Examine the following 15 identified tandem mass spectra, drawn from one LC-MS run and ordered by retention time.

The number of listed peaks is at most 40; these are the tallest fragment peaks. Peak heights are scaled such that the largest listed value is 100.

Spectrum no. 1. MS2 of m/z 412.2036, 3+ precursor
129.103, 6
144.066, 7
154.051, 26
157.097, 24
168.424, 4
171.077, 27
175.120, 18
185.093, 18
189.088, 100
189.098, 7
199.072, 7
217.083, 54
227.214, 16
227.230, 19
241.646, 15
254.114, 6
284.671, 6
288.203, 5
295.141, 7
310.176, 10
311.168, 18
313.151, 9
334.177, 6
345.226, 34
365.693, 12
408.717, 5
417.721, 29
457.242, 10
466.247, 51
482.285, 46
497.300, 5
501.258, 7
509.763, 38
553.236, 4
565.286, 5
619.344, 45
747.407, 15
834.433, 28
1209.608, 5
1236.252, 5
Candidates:
#1 SESPSQHHGIR - firm
Modified residues: none | Mass error: +3.2 ppm | Cleavages seen: 9 of 10 | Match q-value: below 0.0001
What each peak is:
ion	m/z
int SP-CO	157.097
y1	175.120
int SP	185.093
a2	189.088
b2-H2O	199.072
b2	217.083
y4++	241.646
y2	288.203
int PSQ-H2O	295.141
y5++	310.176
y8+++	311.168
int PSQ	313.151
y3	345.226
y6-NH3++	365.693
y7-H2O++	408.717
y7++	417.721
y8-H2O++	457.242
y8++	466.247
y4	482.285
y9++	509.763
y10-H2O++	565.286
y5	619.344
y6	747.407
y7	834.433

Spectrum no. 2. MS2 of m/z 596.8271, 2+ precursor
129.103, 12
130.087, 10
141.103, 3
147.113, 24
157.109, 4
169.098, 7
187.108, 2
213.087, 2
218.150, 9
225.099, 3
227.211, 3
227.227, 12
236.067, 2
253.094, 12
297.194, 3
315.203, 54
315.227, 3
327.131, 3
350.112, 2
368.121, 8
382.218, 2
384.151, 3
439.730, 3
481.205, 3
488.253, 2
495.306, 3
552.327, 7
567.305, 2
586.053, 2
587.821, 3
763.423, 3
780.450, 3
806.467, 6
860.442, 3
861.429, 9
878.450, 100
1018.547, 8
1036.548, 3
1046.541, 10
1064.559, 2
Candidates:
#1 RPGALGPGGDPAK - firm
Modified residues: none | Mass error: +3.0 ppm | Cleavages seen: 8 of 12 | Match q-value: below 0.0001
What each peak is:
ion	m/z
y1-H2O	129.103
y1-NH3	130.087
int PA-CO	141.103
y1	147.113
int PA	169.098
int DP	213.087
y2	218.150
y3-H2O	297.194
y3	315.203
int PGGD	327.131
b4	382.218
b10++	439.730
b11++	488.253
b5	495.306
b6	552.327
prec-H2O++	587.821
b9	763.423
b10-H2O	860.442
b10-NH3	861.429
b10	878.450
a12	1018.547
y12	1036.548
b12	1046.541

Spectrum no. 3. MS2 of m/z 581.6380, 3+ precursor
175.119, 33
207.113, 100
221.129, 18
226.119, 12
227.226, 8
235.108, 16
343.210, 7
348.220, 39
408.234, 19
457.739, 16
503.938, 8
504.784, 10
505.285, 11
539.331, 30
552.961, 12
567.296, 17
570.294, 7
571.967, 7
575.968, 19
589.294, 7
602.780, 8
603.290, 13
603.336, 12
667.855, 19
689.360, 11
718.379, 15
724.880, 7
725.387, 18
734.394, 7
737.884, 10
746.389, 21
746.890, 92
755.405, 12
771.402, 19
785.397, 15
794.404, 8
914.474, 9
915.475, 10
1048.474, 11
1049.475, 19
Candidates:
#1 SFGTEGRPTDRPVPAR - good
Modified residues: none | Mass error: +3.5 ppm | Cleavages seen: 6 of 15 | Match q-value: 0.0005
What each peak is:
ion	m/z
y1	175.119
a2	207.113
b2	235.108
y3	343.210
y6++	348.220
y9++	504.784
y9++ M+1	505.285
y5	539.331
y14-NH3++	746.389
b10	1048.474

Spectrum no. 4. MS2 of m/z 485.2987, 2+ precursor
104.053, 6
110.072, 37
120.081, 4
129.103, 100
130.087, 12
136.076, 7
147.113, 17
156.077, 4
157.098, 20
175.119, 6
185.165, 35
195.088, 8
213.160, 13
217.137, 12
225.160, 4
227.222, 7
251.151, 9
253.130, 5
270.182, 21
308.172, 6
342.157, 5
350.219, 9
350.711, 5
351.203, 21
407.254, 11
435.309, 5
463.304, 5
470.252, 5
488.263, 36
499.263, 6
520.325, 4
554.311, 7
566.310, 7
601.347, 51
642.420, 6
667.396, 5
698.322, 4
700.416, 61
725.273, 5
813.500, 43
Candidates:
#1 GVIVLHGFK - firm
Modified residues: none | Mass error: +2.2 ppm | Cleavages seen: 6 of 8 | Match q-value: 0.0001
What each peak is:
ion	m/z
imm(H)	110.072
imm(F)	120.081
a2	129.103
y1-NH3	130.087
y1	147.113
b2	157.098
int VI-CO	185.165
int HG	195.088
int VI	213.160
int LH	251.151
b3	270.182
int LHG	308.172
int HGF	342.157
int VLH	350.219
y6++	350.711
y3	351.203
y7++	407.254
int IVLH	463.304
y4-H2O	470.252
y4	488.263
y5	601.347
y6	700.416
y7	813.500

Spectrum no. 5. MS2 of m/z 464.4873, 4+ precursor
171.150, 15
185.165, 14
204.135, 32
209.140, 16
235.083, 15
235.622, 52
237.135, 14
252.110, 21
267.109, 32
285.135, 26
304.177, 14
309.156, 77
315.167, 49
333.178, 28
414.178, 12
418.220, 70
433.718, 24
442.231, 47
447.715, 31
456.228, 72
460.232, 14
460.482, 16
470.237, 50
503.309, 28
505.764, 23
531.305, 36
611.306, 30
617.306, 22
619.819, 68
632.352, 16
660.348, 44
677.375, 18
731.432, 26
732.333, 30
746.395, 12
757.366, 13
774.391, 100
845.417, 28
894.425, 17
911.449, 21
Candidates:
#1 RFNLENHVLDFHEGK - firm
Modified residues: none | Mass error: +1.5 ppm | Cleavages seen: 12 of 14 | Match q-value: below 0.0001
What each peak is:
ion	m/z
y2	204.135
int HV-CO	209.140
y4++	235.622
int HV	237.135
int NH	252.110
int HE	267.109
int FH	285.135
b2	304.177
y5++	309.156
y3-H2O	315.167
y3	333.178
int FHE	414.178
b3	418.220
b7-NH3++	447.715
b7++	456.228
prec-NH3++++	460.232
prec-NH3++++ M+1	460.482
y4	470.237
a4	503.309
b8++	505.764
b4	531.305
b10-NH3++	611.306
y5	617.306
b10++	619.819
a5	632.352
b5	660.348
y6	732.333
a6	746.395
b6-NH3	757.366
b6	774.391
y7	845.417
b7-NH3	894.425
b7	911.449

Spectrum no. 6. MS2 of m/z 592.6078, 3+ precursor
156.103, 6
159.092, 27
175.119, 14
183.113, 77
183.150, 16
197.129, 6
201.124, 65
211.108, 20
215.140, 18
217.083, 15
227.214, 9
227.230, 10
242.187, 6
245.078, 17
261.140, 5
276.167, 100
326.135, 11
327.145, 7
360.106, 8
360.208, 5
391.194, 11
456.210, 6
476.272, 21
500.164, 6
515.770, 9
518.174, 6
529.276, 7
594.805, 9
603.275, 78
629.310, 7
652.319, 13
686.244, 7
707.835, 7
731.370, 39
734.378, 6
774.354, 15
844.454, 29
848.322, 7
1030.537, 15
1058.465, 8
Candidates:
#1 EVDEDGTWLKPDDTR - firm
Modified residues: none | Mass error: +0.3 ppm | Cleavages seen: 10 of 14 | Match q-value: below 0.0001
What each peak is:
ion	m/z
imm(W)	159.092
y1	175.119
a2	201.124
b2-H2O	211.108
int DT	217.083
int LK	242.187
int DE	245.078
y2	276.167
b3-H2O	326.135
int DED	360.106
y3	391.194
int KPDD	456.210
y8++	515.770
y10++	594.805
y5	603.275
y11++	652.319
y12-H2O++	707.835
y6	731.370
y13++	774.354
y7	844.454
y8	1030.537

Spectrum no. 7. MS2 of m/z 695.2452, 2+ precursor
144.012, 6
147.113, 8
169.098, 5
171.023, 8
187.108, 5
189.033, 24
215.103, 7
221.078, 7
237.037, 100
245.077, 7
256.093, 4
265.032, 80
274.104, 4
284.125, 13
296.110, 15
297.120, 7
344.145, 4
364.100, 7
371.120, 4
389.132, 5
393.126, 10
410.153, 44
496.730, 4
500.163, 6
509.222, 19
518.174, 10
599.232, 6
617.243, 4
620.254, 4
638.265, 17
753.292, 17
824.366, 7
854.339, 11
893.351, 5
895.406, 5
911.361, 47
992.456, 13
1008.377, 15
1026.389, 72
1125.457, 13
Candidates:
#1 DC[+45.9877]VDGTDEVNC[+45.9877]K - good
What each peak is:
ion	m/z
y1	147.113
int VD-CO	187.108
int VD	215.103
a2	237.037
int DE	245.077
int DGT-H2O	256.093
b2	265.032
int DGT	274.104
y2	296.110
int DEV	344.145
b3	364.100
int DGTD	389.132
y3-NH3	393.126
y3	410.153
y4	509.222
y5-H2O	620.254
y5	638.265
y6	753.292
y7	854.339
y8-H2O	893.351
y8	911.361
y9-H2O	1008.377
y9	1026.389
y10	1125.457

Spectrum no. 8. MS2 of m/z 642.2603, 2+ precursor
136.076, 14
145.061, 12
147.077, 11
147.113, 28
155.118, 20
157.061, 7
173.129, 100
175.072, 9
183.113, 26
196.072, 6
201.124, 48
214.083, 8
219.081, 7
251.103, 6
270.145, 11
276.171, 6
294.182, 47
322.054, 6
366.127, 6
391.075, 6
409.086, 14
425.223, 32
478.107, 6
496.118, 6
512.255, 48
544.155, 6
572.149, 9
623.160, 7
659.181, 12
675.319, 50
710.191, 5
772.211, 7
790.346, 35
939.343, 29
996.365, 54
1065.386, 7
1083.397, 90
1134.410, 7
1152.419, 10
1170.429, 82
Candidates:
#1 LSSGC[+45.9877]DYSMFK - good
What each peak is:
ion	m/z
imm(Y)	136.076
int SG	145.061
int SS-CO	147.077
y1	147.113
int SS-H2O	157.061
a2	173.129
int SS	175.072
b2-H2O	183.113
b2	201.124
int SM	219.081
int YS	251.103
b3-H2O	270.145
y2-H2O	276.171
y2	294.182
int GC[+45.9877]D	322.054
int SGC[+45.9877]D	409.086
y3	425.223
y4	512.255
y5	675.319
y6	790.346
y7	939.343
y8	996.365
y9-H2O	1065.386
y9	1083.397
y10-H2O	1152.419
y10	1170.429

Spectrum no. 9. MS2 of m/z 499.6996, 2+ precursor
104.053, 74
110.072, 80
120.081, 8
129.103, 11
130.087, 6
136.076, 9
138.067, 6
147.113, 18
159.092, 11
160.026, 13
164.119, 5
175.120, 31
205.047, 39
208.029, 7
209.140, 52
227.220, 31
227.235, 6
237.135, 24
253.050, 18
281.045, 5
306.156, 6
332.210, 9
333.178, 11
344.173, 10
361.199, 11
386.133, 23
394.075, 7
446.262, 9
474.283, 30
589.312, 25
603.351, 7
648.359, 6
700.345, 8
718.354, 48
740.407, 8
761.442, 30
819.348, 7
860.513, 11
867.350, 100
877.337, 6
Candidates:
#1 MC[+45.9877]EDLWR - good
What each peak is:
ion	m/z
imm(M)	104.053
imm(W)	159.092
y1	175.120
a2	253.050
b2	281.045
y2-NH3	344.173
y2	361.199
int C[+45.9877]ED	394.075
y3	474.283
y4	589.312
y5-H2O	700.345
y5	718.354
y6	867.350

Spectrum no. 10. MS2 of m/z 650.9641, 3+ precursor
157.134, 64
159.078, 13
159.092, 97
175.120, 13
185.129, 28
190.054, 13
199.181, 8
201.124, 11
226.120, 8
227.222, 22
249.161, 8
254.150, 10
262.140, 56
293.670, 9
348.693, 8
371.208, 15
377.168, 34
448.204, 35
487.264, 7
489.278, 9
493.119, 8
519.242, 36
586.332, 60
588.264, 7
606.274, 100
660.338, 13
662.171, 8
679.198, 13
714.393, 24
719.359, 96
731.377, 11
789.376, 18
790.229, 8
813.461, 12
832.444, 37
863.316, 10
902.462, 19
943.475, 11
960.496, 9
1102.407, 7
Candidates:
#1 ALWC[+45.9877]NNDQQILSAADDK - good
What each peak is:
ion	m/z
a2	157.134
int SA	159.078
imm(W)	159.092
b2	185.129
int LS	201.124
y2	262.140
b3	371.208
y3	377.168
y4	448.204
int C[+45.9877]NND	493.119
y5	519.242
y6-H2O	588.264
y6	606.274
y7	719.359
y8	832.444
b7	863.316
y9-NH3	943.475
y9	960.496
b9-NH3	1102.407

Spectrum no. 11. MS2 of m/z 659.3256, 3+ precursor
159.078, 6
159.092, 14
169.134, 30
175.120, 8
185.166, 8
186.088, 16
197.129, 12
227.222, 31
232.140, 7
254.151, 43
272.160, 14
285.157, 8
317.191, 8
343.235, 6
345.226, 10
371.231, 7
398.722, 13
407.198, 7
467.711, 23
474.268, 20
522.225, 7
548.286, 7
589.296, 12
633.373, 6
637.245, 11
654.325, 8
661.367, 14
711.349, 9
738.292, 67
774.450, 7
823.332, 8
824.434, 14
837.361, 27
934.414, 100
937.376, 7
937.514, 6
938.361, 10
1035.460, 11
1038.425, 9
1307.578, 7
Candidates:
#1 ASLVGQLNGTTPVC[+45.9877]DEIGR - good
What each peak is:
ion	m/z
b2	159.078
int PV-CO	169.134
y1	175.120
int GQ	186.088
int PV	197.129
y2	232.140
b3-H2O	254.151
b3	272.160
int VGQ	285.157
a4	343.235
y3	345.226
b4	371.231
y8++	467.711
y4	474.268
y5	589.296
y6	738.292
y7	837.361
y8	934.414
y9	1035.460
y12	1307.578

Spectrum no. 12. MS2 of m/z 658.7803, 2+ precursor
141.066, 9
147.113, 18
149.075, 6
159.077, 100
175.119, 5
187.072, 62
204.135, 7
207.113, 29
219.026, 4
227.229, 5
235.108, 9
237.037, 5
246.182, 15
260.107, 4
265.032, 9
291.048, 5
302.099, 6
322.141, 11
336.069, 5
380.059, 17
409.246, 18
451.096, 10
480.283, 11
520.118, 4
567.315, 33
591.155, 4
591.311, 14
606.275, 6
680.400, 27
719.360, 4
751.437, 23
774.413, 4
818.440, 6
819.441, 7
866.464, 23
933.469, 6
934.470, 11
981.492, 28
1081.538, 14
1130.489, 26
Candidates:
#1 DAC[+45.9877]DDALSAYVK - good
What each peak is:
ion	m/z
y1	147.113
a2	159.077
b2	187.072
int AY-CO	207.113
int AY	235.108
int C[+45.9877]D-CO	237.037
y2	246.182
int C[+45.9877]D	265.032
int DDA	302.099
int SAY	322.141
b3	336.069
int C[+45.9877]DD	380.059
y3	409.246
b4	451.096
y4	480.283
y5	567.315
y6	680.400
y7	751.437
y8	866.464
y9	981.492
y10	1130.489

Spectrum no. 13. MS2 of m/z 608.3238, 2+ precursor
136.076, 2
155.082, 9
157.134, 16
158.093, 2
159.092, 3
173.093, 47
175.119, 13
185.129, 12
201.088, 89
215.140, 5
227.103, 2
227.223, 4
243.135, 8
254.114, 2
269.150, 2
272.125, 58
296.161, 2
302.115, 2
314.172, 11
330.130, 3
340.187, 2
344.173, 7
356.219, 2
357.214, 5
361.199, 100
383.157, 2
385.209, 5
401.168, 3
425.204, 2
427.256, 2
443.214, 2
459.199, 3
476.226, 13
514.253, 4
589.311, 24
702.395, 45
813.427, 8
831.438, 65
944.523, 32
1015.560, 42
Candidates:
#1 AEALEILDWR - firm
Modified residues: none | Mass error: +2.9 ppm | Cleavages seen: 8 of 9 | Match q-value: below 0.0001
What each peak is:
ion	m/z
int AL-CO	157.134
y1-NH3	158.093
imm(W)	159.092
a2	173.093
y1	175.119
int AL	185.129
b2	201.088
int LE-CO	215.140
int LE	243.135
b3-H2O	254.114
b3	272.125
int EAL-H2O	296.161
int DW	302.115
int EAL	314.172
y2-NH3	344.173
int LEI	356.219
a4	357.214
y2	361.199
b4	385.209
int ALEI	427.256
int EALE	443.214
y3-NH3	459.199
y3	476.226
b5	514.253
y4	589.311
y5	702.395
y6-H2O	813.427
y6	831.438
y7	944.523
y8	1015.560

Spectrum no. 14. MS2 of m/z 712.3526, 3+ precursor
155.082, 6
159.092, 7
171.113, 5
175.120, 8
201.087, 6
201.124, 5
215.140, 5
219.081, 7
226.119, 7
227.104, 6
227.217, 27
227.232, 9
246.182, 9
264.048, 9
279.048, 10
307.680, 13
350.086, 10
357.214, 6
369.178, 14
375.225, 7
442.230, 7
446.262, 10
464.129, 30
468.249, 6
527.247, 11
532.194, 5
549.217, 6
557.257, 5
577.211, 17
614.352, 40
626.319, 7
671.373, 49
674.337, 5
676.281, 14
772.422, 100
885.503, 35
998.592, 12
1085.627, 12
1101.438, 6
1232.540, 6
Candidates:
#1 GGC[+45.9877]EAIVDTGTSLITGPAAEVK - good
What each peak is:
ion	m/z
int GP	155.082
int EA	201.087
int SL	201.124
int IT	215.140
int GPA	226.119
y2	246.182
b3	264.048
int C[+45.9877]E	279.048
y6++	307.680
int C[+45.9877]EA	350.086
y3-H2O	357.214
int PAAE	369.178
y3	375.225
y4	446.262
b5	464.129
int PAAEV	468.249
a6	549.217
b6	577.211
y6	614.352
y7	671.373
y20+++	674.337
b7	676.281
y8	772.422
y9	885.503
y10	998.592
y11	1085.627
b13-H2O	1232.540

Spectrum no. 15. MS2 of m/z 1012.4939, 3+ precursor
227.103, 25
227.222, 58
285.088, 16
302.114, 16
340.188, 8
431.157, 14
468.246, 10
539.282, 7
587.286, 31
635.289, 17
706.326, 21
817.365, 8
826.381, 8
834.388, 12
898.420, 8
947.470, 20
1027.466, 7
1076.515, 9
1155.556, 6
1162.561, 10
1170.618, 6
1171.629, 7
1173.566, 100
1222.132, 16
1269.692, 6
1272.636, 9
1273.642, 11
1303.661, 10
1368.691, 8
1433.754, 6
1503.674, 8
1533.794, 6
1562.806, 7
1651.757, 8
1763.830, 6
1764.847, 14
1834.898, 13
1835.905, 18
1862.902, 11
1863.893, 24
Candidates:
#1 WDEYGEIIRPEDFLVPELQATEEEK - good
Modified residues: none | Mass error: +5.0 ppm | Cleavages seen: 11 of 24 | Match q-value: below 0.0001
What each peak is:
ion	m/z
int PE	227.103
b2	302.114
int PEL	340.188
b3	431.157
int PELQ	468.246
int PELQA	539.282
y10++	587.286
y5	635.289
y6	706.326
y7-NH3	817.365
y7	834.388
y8	947.470
y9	1076.515
y10-H2O	1155.556
b9	1162.561
y10	1173.566
y11	1272.636
y11 M+1	1273.642
y12-NH3	1368.691
b12	1503.674
b14	1763.830
a15	1834.898
a15 M+1	1835.905
b15	1862.902
b15 M+1	1863.893

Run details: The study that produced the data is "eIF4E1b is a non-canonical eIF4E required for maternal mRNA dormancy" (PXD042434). The sample comes from Danio rerio. Enzymatic digestion was performed using trypsin. Method used for fragmentation: HCD.